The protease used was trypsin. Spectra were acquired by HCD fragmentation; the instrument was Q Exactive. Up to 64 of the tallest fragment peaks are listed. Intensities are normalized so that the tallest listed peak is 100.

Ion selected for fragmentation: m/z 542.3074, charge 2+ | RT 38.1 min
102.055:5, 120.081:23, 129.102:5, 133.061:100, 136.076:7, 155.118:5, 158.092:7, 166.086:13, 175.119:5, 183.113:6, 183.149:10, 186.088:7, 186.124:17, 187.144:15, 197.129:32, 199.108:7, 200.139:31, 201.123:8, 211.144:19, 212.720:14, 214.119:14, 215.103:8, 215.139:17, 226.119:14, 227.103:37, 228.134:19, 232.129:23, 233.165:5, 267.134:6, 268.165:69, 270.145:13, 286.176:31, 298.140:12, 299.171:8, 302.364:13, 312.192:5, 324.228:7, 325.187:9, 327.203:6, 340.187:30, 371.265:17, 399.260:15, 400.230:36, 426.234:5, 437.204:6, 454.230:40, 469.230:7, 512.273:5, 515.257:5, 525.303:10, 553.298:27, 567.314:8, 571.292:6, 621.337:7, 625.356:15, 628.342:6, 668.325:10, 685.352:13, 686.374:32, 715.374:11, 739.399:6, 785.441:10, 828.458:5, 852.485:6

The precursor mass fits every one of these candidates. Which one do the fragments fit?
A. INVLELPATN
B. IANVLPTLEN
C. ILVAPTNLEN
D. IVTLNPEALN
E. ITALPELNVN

Pick E, ITALPELNVN. Matched ions (b and y): 3 for A, 4 for B, 1 for C, 1 for D and 8 for E.

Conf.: secure, 99%
Labelled peaks:
102.055,imm. E
133.061,y1
187.144,a2
197.129,b2-18
214.119,y2-18
215.103,y2-17
215.139,b2
232.129,y2
268.165,b3-18
286.176,b3
327.203,internal LNV
340.187,internal LPE
371.265,a4
399.260,b4
454.230,internal PELN
553.298,internal PELNV
625.356,b6
668.325,y6-17
685.352,y6
852.485,b8